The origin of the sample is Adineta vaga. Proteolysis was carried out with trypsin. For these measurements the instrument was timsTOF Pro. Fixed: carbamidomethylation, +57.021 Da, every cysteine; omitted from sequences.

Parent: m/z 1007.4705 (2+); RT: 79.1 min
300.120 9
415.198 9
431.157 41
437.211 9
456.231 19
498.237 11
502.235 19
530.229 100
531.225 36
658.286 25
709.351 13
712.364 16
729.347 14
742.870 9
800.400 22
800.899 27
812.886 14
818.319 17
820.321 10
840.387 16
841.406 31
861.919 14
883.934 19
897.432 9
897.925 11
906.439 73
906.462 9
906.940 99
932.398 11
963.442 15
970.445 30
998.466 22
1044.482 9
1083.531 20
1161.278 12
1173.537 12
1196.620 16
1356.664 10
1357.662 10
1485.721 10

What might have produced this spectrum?
SDPMVQCIIEESGEHIVA
Confidence: 99%
Alternative assignments: none

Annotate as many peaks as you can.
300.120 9 b3
415.198 9 unknown
431.157 41 b4
437.211 9 unknown
456.231 19 int PMVQ
498.237 11 unknown
502.235 19 a5
530.229 100 b5
531.225 36 unknown
658.286 25 b6
709.351 13 unknown
712.364 16 y7
729.347 14 int PMVQCI
742.870 9 y13^2+
800.400 22 unknown
800.899 27 unknown
812.886 14 unknown
818.319 17 b7
820.321 10 unknown
840.387 16 unknown
841.406 31 y8
861.919 14 unknown
883.934 19 unknown
897.432 9 y16-18^2+
897.925 11 y16-17^2+
906.439 73 y16^2+
906.462 9 unknown
906.940 99 y16^2+ iso1
932.398 11 unknown
963.442 15 unknown
970.445 30 y9
998.466 22 precursor-18^2+
1044.482 9 b9
1083.531 20 y10
1161.278 12 unknown
1173.537 12 b10
1196.620 16 y11
1356.664 10 y12
1357.662 10 y12 iso1
1485.721 10 unknown

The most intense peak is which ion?
mz=530.229; ion=b5; description=the first 5 residues (SDPMV), charge 1+

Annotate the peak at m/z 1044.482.
The peak at m/z 1044.482 is the ion b9, which here means the first 9 residues (SDPMVQCII), charge 1+.

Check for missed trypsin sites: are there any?
The peptide contains none.

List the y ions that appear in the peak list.
y7, y8, y9, y10, y11, y12, y13 and y16.